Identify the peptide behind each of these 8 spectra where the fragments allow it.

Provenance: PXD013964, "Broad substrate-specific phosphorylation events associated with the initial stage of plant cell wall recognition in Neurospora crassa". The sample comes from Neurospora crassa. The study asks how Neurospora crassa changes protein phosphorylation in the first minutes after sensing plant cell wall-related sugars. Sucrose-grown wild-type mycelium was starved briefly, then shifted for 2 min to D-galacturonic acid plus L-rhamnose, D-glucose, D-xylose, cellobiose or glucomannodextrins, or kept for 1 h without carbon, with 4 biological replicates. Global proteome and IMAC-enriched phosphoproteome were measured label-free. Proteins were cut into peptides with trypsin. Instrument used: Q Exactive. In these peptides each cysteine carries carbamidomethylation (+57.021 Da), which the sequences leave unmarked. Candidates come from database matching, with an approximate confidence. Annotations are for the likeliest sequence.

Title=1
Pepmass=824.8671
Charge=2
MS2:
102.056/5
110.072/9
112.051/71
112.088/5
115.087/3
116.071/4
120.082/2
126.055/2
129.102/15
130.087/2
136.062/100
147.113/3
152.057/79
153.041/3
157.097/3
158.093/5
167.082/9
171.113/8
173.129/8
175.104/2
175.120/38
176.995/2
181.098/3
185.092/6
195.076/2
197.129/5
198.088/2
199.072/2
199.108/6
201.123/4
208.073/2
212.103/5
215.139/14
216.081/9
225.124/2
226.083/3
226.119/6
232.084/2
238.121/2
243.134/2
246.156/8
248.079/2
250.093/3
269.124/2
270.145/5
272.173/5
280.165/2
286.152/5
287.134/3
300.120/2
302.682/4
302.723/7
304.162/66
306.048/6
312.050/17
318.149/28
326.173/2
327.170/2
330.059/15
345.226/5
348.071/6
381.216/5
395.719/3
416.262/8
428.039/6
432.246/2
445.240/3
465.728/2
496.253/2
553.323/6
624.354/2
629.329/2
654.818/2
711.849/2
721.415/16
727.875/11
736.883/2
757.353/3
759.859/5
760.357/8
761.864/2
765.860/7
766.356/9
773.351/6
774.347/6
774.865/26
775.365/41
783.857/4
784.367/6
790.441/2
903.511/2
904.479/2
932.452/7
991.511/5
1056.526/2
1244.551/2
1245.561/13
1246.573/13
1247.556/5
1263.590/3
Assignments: a1 at 102.056; immonium H at 110.072; immonium R-NH3 at 112.088; y1-NH3 at 158.093; y1 at 175.120; a2 at 215.139; b2-H2O at 225.124; b2 at 243.134; y2 at 246.156; b3-H2O at 326.173; y3 at 345.226; y8-H3PO4++ at 395.719; y4 at 416.262; y10-H3PO4++ at 496.253; y5 at 553.323; y6 at 624.354; y13-H3PO4++ at 654.818; y7 at 721.415; y14++ at 760.357; y8-H3PO4 at 790.441; y9-H3PO4 at 904.479; y10-H3PO4 at 991.511
Putative peptide: ELTTDSNS(+79.97)PAHAVAR
Estimated confidence: 95%

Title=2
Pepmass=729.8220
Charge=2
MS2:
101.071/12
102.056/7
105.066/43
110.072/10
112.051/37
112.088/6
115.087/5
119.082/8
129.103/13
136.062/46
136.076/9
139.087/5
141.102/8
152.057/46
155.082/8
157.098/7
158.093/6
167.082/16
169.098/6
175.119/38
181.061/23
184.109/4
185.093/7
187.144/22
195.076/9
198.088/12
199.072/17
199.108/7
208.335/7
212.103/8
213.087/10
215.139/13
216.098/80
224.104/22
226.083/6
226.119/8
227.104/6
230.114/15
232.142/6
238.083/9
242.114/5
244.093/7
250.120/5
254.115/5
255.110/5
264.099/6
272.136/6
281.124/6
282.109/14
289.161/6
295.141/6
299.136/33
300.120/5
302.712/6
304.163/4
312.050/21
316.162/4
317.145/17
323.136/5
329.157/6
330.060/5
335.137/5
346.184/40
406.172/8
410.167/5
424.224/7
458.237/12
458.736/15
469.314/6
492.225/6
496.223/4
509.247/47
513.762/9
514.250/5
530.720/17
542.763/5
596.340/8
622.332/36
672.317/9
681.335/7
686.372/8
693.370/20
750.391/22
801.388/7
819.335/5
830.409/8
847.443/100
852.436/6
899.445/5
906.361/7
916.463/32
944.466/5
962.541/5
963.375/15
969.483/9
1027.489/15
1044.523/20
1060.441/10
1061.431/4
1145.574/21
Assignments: immonium Q at 101.071; immonium R-NH3 at 112.088; immonium Y at 136.076; int PG at 155.082; y1-NH3 at 158.093; y1 at 175.119; b2-H2O at 198.088; b2-NH3 at 199.072; int QT-H2O at 212.103; b2 at 216.098; int PGA at 226.119; int QT at 230.114; y2-NH3 at 272.136; y2 at 289.161; b3-H2O at 299.136; b3-NH3 at 300.120; b3 at 317.145; y3-NH3 at 329.157; int YGN at 335.137; y3 at 346.184; y8++ at 424.224; y9-H3PO4++ at 458.736; y4-NH3 at 492.225; y4 at 509.247; y5 at 622.332; y6 at 693.370; y7 at 750.391; y8-NH3 at 830.409; y8 at 847.443; y9-H3PO4 at 916.463; y10-H3PO4 at 1044.523; y11-H3PO4 at 1145.574
Putative peptide: SQTQS(+79.97)PGALYGNR
Estimated confidence: 99%

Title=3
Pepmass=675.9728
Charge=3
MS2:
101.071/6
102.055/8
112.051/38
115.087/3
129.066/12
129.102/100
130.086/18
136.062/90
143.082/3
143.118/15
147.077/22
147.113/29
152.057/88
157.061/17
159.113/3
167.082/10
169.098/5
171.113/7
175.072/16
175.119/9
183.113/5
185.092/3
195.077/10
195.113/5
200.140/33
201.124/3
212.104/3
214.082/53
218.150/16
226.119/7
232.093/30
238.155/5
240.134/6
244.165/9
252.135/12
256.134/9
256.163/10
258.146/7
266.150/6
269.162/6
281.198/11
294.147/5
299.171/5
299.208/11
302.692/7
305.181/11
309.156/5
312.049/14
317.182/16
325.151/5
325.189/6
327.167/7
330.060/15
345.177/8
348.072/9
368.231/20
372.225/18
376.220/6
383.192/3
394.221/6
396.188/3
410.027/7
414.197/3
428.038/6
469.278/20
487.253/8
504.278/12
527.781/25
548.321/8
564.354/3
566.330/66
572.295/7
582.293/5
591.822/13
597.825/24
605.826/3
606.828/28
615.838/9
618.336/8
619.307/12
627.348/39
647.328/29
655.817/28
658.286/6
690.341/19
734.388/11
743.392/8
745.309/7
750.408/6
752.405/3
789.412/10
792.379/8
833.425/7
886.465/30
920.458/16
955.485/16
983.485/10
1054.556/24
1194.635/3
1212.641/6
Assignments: y1-H2O at 129.102; y1-NH3 at 130.086; a2 at 147.077; y1 at 147.113; b2-H2O at 157.061; b2 at 175.072; y2-H2O at 200.140; y2-NH3 at 201.124; b3-H2O at 214.082; y2 at 218.150; int PGA at 226.119; b3 at 232.093; int PPG at 252.135; y3-NH3 at 258.146; a4 at 317.182; b4-H2O at 327.167; b4 at 345.177; y4 at 372.225; b5-H2O at 414.197; y5 at 469.278; y6 at 566.330; y13-H3PO4++ at 655.817; y16-H3PO4++ at 792.379
Putative peptide: SSGLSSVPASRPS(+79.97)S(+79.97)PPPGAK
Estimated confidence: 45%
Also possible: SSGLSSVPAS(+79.97)RPSS(+79.97)PPPGAK (15%); SSGLSS(+79.97)VPASRPSS(+79.97)PPPGAK (15%); SSGLSSVPAS(+79.97)RPS(+79.97)SPPPGAK (5%)
The site of the modification is ambiguous.

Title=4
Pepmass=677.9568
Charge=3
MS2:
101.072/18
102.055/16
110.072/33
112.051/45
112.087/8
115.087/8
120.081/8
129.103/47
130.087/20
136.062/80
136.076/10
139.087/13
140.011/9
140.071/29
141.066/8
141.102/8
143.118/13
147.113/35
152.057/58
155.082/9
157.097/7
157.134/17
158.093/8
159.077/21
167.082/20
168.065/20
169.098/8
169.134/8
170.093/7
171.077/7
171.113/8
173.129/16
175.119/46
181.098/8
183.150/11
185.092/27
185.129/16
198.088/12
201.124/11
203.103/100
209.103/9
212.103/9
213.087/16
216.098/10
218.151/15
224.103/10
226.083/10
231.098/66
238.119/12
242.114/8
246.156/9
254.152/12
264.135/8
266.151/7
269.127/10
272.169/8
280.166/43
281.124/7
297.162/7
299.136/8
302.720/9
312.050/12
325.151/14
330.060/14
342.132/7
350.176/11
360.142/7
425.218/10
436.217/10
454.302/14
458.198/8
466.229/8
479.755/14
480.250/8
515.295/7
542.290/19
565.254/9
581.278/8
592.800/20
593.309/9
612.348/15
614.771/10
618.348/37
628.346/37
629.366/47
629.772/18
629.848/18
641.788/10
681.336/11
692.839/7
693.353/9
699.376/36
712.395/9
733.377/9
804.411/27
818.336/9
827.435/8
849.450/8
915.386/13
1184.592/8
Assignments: immonium E at 102.055; immonium H at 110.072; y1-H2O at 129.103; y1-NH3 at 130.087; y1 at 147.113; y2-NH3 at 201.124; a2 at 203.103; int PGG at 212.103; b2-H2O at 213.087; y2 at 218.151; b2 at 231.098; int PGGS at 299.136; b3-H2O at 342.132; b3 at 360.142; y7 at 629.366; y8-H3PO4 at 712.395
Putative peptide: TEETATSAHLT(+79.97)T(+79.97)PGGSLAK
Estimated confidence: 35%
Also possible: TEETAT(+79.97)SAHLTT(+79.97)PGGSLAK (15%); TEETATS(+79.97)AHLTT(+79.97)PGGSLAK (15%); TEET(+79.97)ATSAHLTT(+79.97)PGGSLAK (10%)
The site of the modification is ambiguous.

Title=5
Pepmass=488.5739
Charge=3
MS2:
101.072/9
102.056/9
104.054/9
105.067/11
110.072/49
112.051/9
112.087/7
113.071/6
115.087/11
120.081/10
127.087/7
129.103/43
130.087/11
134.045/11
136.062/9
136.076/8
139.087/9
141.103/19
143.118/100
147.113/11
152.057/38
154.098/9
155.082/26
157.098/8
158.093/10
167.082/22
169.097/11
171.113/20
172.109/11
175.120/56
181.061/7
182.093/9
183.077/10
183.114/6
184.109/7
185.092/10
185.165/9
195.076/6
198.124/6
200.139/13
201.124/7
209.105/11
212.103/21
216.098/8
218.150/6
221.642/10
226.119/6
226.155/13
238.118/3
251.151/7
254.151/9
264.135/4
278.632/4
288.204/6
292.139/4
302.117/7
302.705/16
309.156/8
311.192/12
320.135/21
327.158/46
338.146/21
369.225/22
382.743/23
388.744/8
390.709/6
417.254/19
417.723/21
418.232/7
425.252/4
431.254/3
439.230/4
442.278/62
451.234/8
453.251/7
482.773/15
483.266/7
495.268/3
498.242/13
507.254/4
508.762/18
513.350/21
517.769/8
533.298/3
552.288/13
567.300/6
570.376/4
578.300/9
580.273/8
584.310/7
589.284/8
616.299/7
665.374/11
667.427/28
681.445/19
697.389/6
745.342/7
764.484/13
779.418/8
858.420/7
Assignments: a1 at 101.072; immonium M at 104.054; immonium R-NH3 at 112.087; y1-NH3 at 158.093; a2 at 172.109; y1 at 175.120; b2-H2O at 182.093; b2-NH3 at 183.077; y4++ at 221.642; y7++ at 382.743; y8-H3PO4++ at 417.254; y4-NH3 at 425.252; y4 at 442.278; y9-H3PO4++ at 482.773; y10-H3PO4++ at 533.298; y5 at 570.376; y6 at 667.427; y7 at 764.484
Putative peptide: QATTMS(+79.97)PPKPAVR
Estimated confidence: 99%

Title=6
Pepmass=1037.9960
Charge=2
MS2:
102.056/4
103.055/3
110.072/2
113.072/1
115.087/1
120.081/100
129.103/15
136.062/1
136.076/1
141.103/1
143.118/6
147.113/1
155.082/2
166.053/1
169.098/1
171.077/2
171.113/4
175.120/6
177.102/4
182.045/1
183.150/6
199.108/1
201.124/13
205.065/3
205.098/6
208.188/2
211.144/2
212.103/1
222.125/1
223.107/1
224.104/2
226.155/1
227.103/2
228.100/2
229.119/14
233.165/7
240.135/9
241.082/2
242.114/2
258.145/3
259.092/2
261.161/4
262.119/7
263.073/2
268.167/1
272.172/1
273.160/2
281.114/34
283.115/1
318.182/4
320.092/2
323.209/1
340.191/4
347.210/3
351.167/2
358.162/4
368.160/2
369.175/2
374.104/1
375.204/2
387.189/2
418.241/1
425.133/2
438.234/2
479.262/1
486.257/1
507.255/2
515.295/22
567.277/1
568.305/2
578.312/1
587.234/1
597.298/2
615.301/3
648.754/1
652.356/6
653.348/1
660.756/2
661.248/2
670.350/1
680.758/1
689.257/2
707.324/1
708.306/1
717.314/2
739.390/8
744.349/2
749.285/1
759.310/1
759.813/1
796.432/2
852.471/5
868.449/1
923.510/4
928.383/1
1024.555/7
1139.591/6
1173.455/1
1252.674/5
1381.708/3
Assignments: immonium E at 102.056; immonium H at 110.072; y1 at 175.120; b3-H3PO4 at 242.114; y4 at 418.241; y5 at 515.295; y6 at 652.356; y7 at 739.390; y15++ at 796.432; y8 at 852.471; y17++ at 868.449; y9 at 923.510; y10 at 1024.555; y11 at 1139.591; y12 at 1252.674; y13 at 1381.708
Putative peptide: AST(+79.97)SGPIELDTALSHPGSVR
Estimated confidence: 60%
Also possible: AS(+79.97)TSGPIELDTALSHPGSVR (35%)
The site of the modification is ambiguous.

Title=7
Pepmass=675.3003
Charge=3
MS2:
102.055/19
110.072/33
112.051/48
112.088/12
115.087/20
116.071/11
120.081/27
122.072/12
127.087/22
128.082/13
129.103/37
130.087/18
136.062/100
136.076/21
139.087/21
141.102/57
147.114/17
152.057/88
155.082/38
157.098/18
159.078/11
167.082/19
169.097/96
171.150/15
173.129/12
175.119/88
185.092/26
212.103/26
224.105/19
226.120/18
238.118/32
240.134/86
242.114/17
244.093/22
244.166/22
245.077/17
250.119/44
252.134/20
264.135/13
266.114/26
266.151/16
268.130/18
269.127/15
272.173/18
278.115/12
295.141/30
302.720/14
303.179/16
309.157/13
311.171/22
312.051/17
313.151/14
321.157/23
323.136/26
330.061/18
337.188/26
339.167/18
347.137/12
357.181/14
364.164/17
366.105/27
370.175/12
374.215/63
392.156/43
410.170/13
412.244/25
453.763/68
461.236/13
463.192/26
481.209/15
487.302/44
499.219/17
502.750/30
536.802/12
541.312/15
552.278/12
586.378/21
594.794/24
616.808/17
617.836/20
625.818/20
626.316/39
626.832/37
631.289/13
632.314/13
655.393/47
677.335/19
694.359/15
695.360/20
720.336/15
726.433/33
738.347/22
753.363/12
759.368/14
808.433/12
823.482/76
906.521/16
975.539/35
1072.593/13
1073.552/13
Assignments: a1 at 102.055; immonium R-NH3 at 112.088; a2 at 159.078; y1 at 175.119; int GPG at 212.103; int PGS-H2O at 224.105; int APA at 240.134; int PGS at 242.114; b3-H2O at 266.114; y2 at 303.179; int APAA at 311.171; int PGSA at 313.151; b4-H2O at 323.136; int PAAP at 337.188; y3 at 374.215; b5-H2O at 410.170; y8-H3PO4++ at 412.244; y8++ at 461.236; b6-H2O at 481.209; y4 at 487.302; b6 at 499.219; y9-H3PO4++ at 502.750; y5 at 586.378; y11-H3PO4++ at 594.794; y6-H3PO4 at 655.393; b9-H2O at 720.336; y7-H3PO4 at 726.433; b9 at 738.347; y6 at 753.363; y8-H3PO4 at 823.482
Putative peptide: EGPGSAPAAPST(+79.97)PAS(+79.97)VIAQR
Estimated confidence: 75%
Also possible: EGPGSAPAAPS(+79.97)TPAS(+79.97)VIAQR (20%)
The site of the modification is ambiguous.

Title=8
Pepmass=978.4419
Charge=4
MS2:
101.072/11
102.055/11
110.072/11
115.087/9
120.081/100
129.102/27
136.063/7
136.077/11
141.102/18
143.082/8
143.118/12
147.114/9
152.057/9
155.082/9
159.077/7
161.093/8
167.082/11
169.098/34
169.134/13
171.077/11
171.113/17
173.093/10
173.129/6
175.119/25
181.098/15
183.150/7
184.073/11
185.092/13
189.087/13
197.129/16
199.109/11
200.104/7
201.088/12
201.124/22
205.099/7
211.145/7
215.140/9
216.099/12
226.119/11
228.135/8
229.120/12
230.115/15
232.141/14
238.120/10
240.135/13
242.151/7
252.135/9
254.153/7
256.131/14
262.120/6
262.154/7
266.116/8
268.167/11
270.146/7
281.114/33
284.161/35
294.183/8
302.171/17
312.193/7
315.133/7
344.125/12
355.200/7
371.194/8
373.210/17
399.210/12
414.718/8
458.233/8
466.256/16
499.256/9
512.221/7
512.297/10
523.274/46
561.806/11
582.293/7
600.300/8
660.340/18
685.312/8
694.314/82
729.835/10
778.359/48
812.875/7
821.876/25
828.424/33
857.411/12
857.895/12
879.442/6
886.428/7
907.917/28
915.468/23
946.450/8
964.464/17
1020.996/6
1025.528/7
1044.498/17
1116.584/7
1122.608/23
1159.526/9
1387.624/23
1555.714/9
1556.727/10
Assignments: immonium Q at 101.072; immonium E at 102.055; immonium H at 110.072; int PA-CO at 141.102; int GP at 155.082; int AS at 159.077; a2 at 161.093; int SP-H2O at 167.082; int PA at 169.098; b2-H2O at 171.077; int PT-CO at 171.113; int TA at 173.093; int SL-CO at 173.129; y1 at 175.119; int PT-H2O at 181.098; int SP at 185.092; b2 at 189.087; int TL-H2O at 197.129; int PT at 199.109; int QA at 200.104; int SL at 201.124; int TL at 215.140; int SQ at 216.099; int DI at 229.120; y2 at 232.141; int ASP-H2O at 238.120; int ASP at 256.131; b3-H2O at 284.161; int PTL-H2O at 294.183; b3 at 302.171; int PTL at 312.193; int QAD at 315.133; b4-H2O at 355.200; b4 at 373.210; y8++ at 414.718; y9++ at 458.233; y4 at 466.256; b6-H2O at 499.256; int PAPMD at 512.221; y5 at 523.274; b7-H2O at 600.300; y6 at 660.340; y13-H2O++ at 685.312; y13++ at 694.314; y14++ at 729.835; y15++ at 778.359; y16-H2O++ at 812.875; y16++ at 821.876; y8 at 828.424; b10-H2O at 886.428; y18++ at 907.917; y9 at 915.468; y19++ at 964.464; y20++ at 1020.996; y10 at 1044.498; y11 at 1159.526; y13 at 1387.624; y15 at 1555.714; y15 isotope at 1556.727
Putative peptide: TSLASGTSQADIDNSGS(+79.97)PTLLTASPAPMDESPAHGPHGR
Estimated confidence: 50%
Also possible: TSLASGTS(+79.97)QADIDNSGSPTLLTASPAPMDESPAHGPHGR (15%); TSLASGTSQADIDNS(+79.97)GSPTLLTASPAPMDESPAHGPHGR (10%); TSLASGT(+79.97)SQADIDNSGSPTLLTASPAPMDESPAHGPHGR (10%)
The site of the modification is ambiguous.